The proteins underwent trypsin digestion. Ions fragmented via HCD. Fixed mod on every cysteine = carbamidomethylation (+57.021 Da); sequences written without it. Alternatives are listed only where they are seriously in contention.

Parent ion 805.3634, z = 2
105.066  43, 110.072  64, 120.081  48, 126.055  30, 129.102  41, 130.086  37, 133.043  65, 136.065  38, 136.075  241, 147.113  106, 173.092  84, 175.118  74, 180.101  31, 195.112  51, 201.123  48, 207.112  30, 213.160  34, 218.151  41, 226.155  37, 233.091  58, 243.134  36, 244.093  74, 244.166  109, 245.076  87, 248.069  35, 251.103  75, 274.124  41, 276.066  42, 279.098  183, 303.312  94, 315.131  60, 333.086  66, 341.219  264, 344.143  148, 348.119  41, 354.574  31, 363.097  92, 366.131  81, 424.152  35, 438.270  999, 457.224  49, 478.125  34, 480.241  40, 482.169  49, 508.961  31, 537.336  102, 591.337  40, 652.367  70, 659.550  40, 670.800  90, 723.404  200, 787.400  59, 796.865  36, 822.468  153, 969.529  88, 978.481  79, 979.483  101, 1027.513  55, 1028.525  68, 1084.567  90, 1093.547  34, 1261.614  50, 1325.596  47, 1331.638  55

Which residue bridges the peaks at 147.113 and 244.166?
The residue mass of proline (P) is 97.053, which matches the gap of 97.053.

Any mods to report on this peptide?
No, nothing to report.

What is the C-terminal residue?
Lysine (K)

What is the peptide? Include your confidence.
YDSCDFVADVPPPK
Confidence in the match: high, 99%
Other candidates: none

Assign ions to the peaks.
120.08 is imm(F), 129.10 is y1-18, 130.09 is y1-17, 133.04 is imm(C(cam)), 136.08 is imm(Y), 147.11 is y1, 195.11 is int(PP), 226.16 is y2-18, 244.17 is y2, 248.07 is int(SC), 251.10 is a2, 276.07 is int(CD), 279.10 is b2, 341.22 is y3, 348.12 is b3-18, 363.10 is int(DSC), 366.13 is b3, 438.27 is y4, 478.13 is int(DSCD), 537.34 is y5, 652.37 is y6, 723.40 is y7, 822.47 is y8, 1084.57 is y10, 1331.64 is y12

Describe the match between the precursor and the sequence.
The m/z calculates to 805.3638, so the error is -0.5 ppm.